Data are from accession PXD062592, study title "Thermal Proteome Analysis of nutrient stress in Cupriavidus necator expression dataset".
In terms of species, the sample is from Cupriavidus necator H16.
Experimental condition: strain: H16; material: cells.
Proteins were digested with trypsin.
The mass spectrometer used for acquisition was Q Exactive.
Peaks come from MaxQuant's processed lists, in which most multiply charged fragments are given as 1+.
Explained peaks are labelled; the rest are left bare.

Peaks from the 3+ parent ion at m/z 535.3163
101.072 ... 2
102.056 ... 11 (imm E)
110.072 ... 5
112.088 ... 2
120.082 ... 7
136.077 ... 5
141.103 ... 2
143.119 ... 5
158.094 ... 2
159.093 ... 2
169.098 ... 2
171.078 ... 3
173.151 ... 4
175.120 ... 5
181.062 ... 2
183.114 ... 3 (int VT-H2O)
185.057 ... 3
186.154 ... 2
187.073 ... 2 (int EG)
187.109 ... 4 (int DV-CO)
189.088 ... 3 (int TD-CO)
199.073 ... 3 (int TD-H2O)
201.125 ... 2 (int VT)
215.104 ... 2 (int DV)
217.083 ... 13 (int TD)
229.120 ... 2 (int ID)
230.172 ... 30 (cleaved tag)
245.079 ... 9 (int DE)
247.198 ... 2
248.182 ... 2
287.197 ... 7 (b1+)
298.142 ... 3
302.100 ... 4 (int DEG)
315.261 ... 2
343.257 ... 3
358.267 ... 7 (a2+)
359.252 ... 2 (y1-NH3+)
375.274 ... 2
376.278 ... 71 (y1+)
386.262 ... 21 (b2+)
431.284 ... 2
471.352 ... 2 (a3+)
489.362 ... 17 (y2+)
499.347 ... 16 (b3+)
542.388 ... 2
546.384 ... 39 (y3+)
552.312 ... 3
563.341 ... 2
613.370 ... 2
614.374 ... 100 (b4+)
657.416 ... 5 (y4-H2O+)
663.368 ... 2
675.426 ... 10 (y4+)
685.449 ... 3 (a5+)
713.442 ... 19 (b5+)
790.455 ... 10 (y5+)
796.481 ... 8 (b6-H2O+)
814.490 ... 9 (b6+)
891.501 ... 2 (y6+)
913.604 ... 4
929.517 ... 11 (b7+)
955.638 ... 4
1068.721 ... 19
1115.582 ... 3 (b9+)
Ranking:
1. (tmt)-GVIDVTDEGLK(tmt) (confidence 99%)
Modified residues: a TMT 6/10/11-plex tag on the N-terminus and a TMT 6/10/11-plex tag on K11
Molecular formula: C65[13C]8H124N14[15N]2O23
Matched intensity: 82%
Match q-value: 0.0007
Neutral mass: 1602.927 Da
Specificity: one end was not made by the enzyme
Order taken from the database: none